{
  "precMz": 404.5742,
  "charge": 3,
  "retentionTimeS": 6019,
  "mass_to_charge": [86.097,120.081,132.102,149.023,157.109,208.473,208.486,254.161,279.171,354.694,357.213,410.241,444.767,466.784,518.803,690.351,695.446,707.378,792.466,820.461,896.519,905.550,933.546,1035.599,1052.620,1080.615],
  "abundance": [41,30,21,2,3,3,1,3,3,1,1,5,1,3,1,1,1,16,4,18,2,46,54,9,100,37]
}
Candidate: RPCPPRLLFL, probability 0.90 / YPVYLAILFL, probability 0.05
The fragments do not clearly separate these candidates.
Calculated mass: 1210.7009 Da
Error: -0.1 ppm
Intensity explained: 92%
Species: Homo sapiens
Identified fragments under the best match: 132.102 [y1 +L], 279.171 [y2 +F], 254.161 [b2 +RP], 707.378 [b6], 820.461 [b7 +L], 933.546 [b8 +L], 1080.615 [b9 +F], 690.351 [b6-NH3], 792.466 [a7], 905.550 [a8], 1052.620 [a9], 86.097 [Imm-L/I], 120.081 [Imm-F]

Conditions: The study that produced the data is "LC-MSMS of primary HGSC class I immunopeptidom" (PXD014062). In terms of species, the sample is from Homo sapiens. Tumor homogenized in CHAPS lysis buffer; MHC class I peptides immunoprecipitated with W6/32 antibody beads, dried; nano-LC C18 56-min gradient on Q Exactive HF, data-dependent top-20 MS/MS. The sample: material: ovarian tumor tissue; clinical group: high-grade serous ovarian carcinoma; extract: MHC class I immunoprecipitated peptides (W6/32). Take into account that no protease digestion was applied to these peptides. The instrument used was Q Exactive HF.